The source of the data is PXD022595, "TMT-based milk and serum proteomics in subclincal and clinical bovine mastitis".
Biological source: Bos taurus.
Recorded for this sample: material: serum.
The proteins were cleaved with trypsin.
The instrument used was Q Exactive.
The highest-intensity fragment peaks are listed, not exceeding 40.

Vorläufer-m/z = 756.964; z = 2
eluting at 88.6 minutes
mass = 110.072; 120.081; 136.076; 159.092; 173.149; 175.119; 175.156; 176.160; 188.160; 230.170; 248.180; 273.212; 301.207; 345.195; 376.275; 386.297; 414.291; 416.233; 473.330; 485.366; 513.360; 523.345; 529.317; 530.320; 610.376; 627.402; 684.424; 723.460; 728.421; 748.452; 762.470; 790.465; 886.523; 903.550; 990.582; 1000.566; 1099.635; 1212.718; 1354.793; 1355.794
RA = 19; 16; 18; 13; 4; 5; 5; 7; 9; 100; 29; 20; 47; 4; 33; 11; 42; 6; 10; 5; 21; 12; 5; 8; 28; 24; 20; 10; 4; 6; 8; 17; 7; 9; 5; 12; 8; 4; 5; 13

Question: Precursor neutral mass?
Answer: Result 1511.913 Da; calc: (m/z − 1.00728) × 2.

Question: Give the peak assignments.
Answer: 120.081 immonium F | 136.076 immonium Y | 230.170 cleaved tag | 273.212 a1 | 301.207 b1 | 376.275 y1 | 386.297 a2 | 414.291 b2 | 485.366 a3 | 513.360 b3 | 523.345 y2 | 610.376 y3 | 627.402 b4 | 723.460 y4 | 748.452 prec-NH3(2+) | 762.470 a5 | 790.465 b5 | 886.523 y5 | 903.550 b6 | 990.582 b7 | 1000.566 y6 | 1099.635 y7 | 1212.718 y8

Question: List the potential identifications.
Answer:
#1 (tmt)-ALVNYISFK(tmt) (prob. 0.99)